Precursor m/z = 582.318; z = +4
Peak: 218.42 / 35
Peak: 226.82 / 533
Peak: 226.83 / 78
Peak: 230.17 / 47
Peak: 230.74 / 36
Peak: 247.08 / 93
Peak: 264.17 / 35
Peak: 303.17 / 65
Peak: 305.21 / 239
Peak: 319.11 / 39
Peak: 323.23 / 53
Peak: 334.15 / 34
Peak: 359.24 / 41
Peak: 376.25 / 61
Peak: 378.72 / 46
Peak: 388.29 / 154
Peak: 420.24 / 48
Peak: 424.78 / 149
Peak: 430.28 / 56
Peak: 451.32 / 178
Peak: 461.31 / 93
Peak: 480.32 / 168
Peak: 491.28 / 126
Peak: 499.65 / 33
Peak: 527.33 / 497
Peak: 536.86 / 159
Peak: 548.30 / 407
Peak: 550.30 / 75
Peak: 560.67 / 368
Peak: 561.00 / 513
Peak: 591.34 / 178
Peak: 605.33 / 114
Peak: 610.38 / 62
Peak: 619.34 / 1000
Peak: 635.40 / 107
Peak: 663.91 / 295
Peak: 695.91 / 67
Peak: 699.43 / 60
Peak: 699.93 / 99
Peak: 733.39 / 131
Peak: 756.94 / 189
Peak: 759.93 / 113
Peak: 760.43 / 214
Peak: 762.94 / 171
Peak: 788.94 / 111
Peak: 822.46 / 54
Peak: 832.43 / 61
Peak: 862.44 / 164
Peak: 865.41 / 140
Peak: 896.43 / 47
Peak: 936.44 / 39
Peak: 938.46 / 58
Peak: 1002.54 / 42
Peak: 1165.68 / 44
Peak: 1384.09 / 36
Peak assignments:
y(3)	359.24
y(4)	430.28
y(5)	527.33
y(5)²⁺	264.17
y(6)²⁺	480.32
y(7)²⁺	536.86
y(8)²⁺	610.38
y(10)²⁺	695.91
y(12)²⁺	788.94
b(1)	376.25
b(2)	491.28
b(3)	548.30
b(4)	619.34
b(6)	865.41
b(7)	936.44
y(10)-CH4SO²⁺	663.91
y(12)-CH4SO²⁺	756.94
a(4)	591.34
GNM[+15.9949] internal	319.11
whole tag	305.21
Top hit: [+304.2071]-ADGAMDAGNM[+15.9949]LK[+304.2071]PALAR, high
Mods: a TMTpro tag on the N-terminus, oxidation on M10 and a TMTpro tag on K12; Calculated monoisotopic mass: 2325.2430 Da; Share of listed intensity explained: 49%; Backbone bonds with an ion: 13 of 16; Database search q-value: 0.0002; Residues the ladder does not order: G8-N9, L15-R17

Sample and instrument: The enzyme used for digestion was trypsin. Note that the instrument was Orbitrap Fusion Lumos.